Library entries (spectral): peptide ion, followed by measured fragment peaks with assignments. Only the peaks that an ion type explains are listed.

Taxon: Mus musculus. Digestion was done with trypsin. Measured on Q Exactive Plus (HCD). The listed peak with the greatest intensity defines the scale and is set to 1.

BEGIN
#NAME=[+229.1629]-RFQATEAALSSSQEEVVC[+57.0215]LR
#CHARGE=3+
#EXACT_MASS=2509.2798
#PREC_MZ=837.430
#Mass  Abundance  assignment
101.071  0.14  immonium Q
175.118  0.66  y1
216.097  0.13  int. SQ
230.169  1.00  whole tag
448.232  0.26  y3
481.764  0.75  b6(2+)
517.283  0.96  b7(2+)
547.301  0.24  y4
552.801  1.00  b8(2+)
609.343  0.35  b9(2+)
646.367  0.25  y5
652.865  0.18  b10(2+)
775.411  0.34  y6
904.451  0.28  y7
962.517  0.14  b6
1015.480  0.11  y8-NH3
1032.506  0.14  y8
1033.555  0.12  b7
1076.598  0.20  a8
1104.594  0.31  b8
1119.539  0.24  y9
1206.575  0.17  y10
1293.605  0.34  y11
END
Match confidence: confident

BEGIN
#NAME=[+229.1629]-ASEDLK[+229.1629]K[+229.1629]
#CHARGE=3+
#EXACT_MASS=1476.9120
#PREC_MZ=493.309
#Mass  Abundance  assignment
230.169  1.00  whole tag
273.211  0.12  a1
301.205  0.17  b1
376.274  0.24  y1
423.811  0.69  y3(2+)
481.324  0.07  y4(2+)
551.826  0.08  b6(2+)
589.361  0.16  y6(2+)
632.306  0.49  b4
END
Match confidence: confident